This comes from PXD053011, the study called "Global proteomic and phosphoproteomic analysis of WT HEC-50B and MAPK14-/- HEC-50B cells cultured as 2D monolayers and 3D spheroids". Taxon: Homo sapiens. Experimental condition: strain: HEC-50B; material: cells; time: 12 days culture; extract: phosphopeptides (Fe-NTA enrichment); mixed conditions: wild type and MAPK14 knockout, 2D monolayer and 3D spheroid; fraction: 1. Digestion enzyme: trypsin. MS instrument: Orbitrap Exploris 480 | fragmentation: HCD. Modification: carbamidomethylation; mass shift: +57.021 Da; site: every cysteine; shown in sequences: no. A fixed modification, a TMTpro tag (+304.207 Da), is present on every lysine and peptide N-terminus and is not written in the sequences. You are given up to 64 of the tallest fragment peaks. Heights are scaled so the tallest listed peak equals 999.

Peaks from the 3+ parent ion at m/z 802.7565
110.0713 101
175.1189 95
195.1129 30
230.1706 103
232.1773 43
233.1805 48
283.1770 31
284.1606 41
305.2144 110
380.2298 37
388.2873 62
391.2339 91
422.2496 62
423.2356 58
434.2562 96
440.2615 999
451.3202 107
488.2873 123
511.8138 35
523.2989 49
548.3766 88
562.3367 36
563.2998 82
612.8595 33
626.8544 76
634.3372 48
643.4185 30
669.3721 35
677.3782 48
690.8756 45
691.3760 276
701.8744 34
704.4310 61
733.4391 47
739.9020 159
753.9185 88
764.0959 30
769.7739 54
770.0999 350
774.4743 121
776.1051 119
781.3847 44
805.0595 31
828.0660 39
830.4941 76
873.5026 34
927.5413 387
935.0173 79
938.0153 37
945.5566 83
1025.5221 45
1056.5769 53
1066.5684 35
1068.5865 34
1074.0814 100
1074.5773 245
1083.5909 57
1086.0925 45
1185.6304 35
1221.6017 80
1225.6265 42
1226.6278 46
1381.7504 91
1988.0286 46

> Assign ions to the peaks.
| m/z | ion |
|---|---|
| 175.1189 | y1 +R |
| 440.2615 | y4 +PPA |
| 1025.5221 | y9 |
| 434.2562 | b1 +E |
| 563.2998 | b2 +E |
| 634.3372 | b3 +A |
| 562.3367 | b5^2 +GK |
| 626.8544 | b6^2 +E |
| 1381.7504 | b7 +E |
| 691.3760 | b7^2 |
| 739.9020 | b8^2 +P |
| 422.2496 | y4-H2O |
| 423.2356 | y4-NH3 |
| 523.2989 | y5-H3PO4 |
| 733.4391 | y7-H3PO4 |
| 830.4941 | y8-H3PO4 |
| 927.5413 | y9-H3PO4 |
| 1056.5769 | y10-H3PO4 |
| 1185.6304 | y11-H3PO4 |
| 873.5026 | y14-H3PO4^2 |
| 938.0153 | y15-H3PO4^2 |
| 935.0173 | b12-H3PO4^2 |
| 770.0999 | p-H3PO4^3 |
| 195.1129 | internal-PP |
| 305.2144 | tag ion |

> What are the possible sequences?
EEAGKEEPPPLT[Phospho]PPAR [high]

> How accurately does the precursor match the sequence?
Theoretical m/z 802.7569; mass error -0.5 ppm.